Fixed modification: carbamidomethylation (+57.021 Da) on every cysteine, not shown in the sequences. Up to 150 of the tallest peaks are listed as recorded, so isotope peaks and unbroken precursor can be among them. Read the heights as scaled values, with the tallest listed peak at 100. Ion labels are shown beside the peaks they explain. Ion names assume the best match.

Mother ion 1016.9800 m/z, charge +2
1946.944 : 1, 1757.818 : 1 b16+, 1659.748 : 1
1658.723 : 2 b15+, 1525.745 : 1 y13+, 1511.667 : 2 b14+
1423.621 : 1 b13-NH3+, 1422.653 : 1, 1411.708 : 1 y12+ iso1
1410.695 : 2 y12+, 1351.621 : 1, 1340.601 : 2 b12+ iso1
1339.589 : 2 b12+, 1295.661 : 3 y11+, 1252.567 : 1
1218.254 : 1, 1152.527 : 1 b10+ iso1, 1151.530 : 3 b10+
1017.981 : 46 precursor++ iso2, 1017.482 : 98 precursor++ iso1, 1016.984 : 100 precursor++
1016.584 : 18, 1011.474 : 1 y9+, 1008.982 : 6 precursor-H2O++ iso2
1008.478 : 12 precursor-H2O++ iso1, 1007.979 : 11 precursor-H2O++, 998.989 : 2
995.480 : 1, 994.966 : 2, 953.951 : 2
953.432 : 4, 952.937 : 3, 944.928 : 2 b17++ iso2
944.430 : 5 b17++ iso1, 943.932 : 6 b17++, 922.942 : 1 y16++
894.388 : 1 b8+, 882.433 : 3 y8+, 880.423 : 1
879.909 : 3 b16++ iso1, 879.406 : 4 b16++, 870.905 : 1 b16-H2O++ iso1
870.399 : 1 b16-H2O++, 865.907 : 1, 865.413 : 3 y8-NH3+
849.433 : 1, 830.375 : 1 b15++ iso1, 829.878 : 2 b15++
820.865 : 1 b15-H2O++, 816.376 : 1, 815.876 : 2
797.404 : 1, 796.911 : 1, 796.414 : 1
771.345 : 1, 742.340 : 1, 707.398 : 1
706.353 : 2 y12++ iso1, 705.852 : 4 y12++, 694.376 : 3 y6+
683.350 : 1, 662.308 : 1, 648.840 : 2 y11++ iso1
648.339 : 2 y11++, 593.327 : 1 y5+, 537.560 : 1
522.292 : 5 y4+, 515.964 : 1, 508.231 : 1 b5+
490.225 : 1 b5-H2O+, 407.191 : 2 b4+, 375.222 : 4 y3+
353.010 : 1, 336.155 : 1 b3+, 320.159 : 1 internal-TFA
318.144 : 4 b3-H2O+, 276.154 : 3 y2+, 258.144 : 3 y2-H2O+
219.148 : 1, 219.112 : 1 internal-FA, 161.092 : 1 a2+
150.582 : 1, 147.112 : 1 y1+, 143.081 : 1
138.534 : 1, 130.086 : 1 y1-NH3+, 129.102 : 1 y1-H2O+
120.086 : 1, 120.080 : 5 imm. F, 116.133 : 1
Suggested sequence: STFATDDRKEGMTAFVEK
Estimated confidence: 0.99
Other possibilities: n/a
Elemental formula: C87H137N23O31S | Theoretical neutral mass: 2031.9572 Da | Mass error: -5.8 ppm

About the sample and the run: Source species: Homo sapiens. Precursors were fragmented using HCD.